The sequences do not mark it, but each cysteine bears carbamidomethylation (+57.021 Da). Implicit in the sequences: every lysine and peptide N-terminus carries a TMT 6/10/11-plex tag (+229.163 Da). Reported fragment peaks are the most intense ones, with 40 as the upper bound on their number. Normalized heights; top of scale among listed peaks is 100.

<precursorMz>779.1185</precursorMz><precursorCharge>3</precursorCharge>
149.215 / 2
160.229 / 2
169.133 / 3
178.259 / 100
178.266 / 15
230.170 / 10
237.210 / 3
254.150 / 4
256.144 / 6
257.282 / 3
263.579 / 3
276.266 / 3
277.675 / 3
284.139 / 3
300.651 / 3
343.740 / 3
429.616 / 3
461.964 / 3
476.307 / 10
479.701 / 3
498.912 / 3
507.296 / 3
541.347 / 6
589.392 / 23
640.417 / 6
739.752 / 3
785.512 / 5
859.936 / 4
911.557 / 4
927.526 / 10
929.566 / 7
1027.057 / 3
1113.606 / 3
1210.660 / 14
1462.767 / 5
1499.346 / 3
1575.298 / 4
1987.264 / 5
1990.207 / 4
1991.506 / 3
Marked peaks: {"whole tag": 230.170, "internal GPV": 254.150, "b2": 476.307, "y5": 541.347, "b3": 589.392, "y6": 640.417, "b5": 785.512, "b7-H2O": 911.557, "y9": 927.526, "b7": 929.566, "y10": 1113.606, "y11": 1210.660}
Plausible peptides:
1) FVLPVSGPVPWGTEVPGVIR | highly likely, 90%
PTMs: only the fixed ones; Formula: C109[13C]4H176N25[15N]O27; Theoretical neutral mass: 2334.3303 Da; Intensity explained: 34%; Bonds covered: 9 of 19; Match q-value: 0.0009; From protein: Protein OSCP1 isoform X1 (Oscp1, A0A9J7J8G2); Observed mass: 2334.334 Da

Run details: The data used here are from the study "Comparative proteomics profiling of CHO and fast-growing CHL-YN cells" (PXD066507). Source organism: Cricetulus griseus. The study compares the proteomes of antibody-producing Chinese hamster lung (CHL-YN) cells, antibody-producing CHO-K1 cells and Chinese hamster lung tissue. The aim is to find which features of the fast-growing CHL-YN host come from the tissue and which are unique to the cell line. Biological triplicates of each group were TMT10plex-labelled, pooled and fractionated into 24 fractions, so each run holds all groups. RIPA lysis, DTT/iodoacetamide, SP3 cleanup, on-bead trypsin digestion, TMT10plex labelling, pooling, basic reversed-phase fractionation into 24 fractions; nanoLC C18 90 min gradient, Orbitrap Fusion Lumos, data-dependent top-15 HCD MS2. Recorded for this sample: tmt channels: CHO-K1-IgG cells, CHL-YN-IgG cells, lung tissue (triplicates); fraction: 23. The protein sample was treated with trypsin for digestion. The mass spectrometer used was Orbitrap Fusion Lumos, with HCD as the fragmentation method.